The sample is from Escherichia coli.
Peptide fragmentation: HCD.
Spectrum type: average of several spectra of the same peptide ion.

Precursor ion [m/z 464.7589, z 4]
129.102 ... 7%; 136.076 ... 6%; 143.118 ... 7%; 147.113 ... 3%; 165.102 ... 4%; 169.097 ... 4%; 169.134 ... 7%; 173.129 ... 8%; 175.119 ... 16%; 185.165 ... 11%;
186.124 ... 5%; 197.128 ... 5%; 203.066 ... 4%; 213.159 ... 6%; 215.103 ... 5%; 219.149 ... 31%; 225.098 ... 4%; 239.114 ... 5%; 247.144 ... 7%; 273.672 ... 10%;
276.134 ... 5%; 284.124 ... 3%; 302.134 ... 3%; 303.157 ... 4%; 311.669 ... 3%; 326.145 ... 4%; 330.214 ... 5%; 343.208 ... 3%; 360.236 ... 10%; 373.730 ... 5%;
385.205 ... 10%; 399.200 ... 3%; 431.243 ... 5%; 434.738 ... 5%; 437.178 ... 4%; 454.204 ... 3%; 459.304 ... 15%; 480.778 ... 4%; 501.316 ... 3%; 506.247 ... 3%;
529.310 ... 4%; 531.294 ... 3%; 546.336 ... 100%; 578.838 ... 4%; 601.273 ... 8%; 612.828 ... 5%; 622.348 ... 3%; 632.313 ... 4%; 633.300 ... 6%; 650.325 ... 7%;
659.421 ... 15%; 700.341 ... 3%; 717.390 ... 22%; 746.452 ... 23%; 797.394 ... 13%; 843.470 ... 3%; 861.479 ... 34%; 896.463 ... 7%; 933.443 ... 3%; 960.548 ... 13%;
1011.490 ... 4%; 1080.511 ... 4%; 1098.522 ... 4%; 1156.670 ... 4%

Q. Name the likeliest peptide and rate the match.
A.
#1 FQTHSPVVDSISVKRR 99%

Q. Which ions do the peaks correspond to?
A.
175.119,y1
797.394,b7
601.273,b5
896.463,b8
276.134,b2
1080.511,b10-H2O
1098.522,b10
1011.490,b9
480.778,y8(2+)
399.200,b7(2+)
506.247,b9(2+)

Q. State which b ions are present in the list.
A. b2, b5, b7, b8, b9 and b10.

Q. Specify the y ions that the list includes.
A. y1 and y8.

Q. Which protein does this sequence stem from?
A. Large ribosomal subunit protein bL19 (rplS, P0A7K6), residues 74 to 89.

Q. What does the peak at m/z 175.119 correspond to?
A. At m/z 175.119 the ion is y1, which denotes the last residue (R), charge 1+.